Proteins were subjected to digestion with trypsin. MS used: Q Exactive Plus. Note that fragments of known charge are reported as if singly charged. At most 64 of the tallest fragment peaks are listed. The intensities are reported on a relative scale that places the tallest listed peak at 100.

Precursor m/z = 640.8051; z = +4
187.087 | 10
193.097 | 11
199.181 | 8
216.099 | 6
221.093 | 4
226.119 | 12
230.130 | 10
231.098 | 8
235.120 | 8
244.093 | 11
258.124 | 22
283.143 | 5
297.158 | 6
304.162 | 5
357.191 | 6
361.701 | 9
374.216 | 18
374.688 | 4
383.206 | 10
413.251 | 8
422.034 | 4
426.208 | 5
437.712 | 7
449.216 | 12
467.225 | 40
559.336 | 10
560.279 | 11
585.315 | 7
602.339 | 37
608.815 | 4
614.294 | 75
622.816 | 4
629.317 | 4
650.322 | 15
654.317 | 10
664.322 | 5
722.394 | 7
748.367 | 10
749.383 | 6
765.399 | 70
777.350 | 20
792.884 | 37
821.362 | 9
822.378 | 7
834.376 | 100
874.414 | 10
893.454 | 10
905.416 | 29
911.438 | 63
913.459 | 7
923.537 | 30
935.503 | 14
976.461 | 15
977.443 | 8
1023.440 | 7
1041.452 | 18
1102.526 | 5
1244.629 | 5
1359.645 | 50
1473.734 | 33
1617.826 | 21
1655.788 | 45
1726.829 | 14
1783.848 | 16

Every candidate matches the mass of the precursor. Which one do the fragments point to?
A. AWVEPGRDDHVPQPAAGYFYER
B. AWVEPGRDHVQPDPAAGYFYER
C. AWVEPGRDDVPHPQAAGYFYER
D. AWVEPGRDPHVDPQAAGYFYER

(D)
Matched b and y ions stand at 16 for A, 15 for B, 16 for C and 18 for D.

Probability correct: 99%
Ion assignments: 304.162 [y2]; 467.225 [y3]; 614.294 [y4]; 777.350 [y5]; 834.376 [y6]; 905.416 [y7]; 976.461 [y8]; 1102.526 [y19(2+)]; 258.124 [b2]; 357.191 [b3]; 911.438 [b8]; 1244.629 [b11]; 622.816 [b11(2+)]; 1359.645 [b12]; 792.884 [b14(2+)]; 1655.788 [b15]; 1726.829 [b16]; 1783.848 [b17]; 449.216 [y3-H2O]; 230.130 [a2]; 193.097 [int(GY-CO)]; 221.093 [int(GY)]; 226.119 [int(PQ)]; 235.120 [int(PH)]; 297.158 [int(PQA)]; 426.208 [int(PGRD)]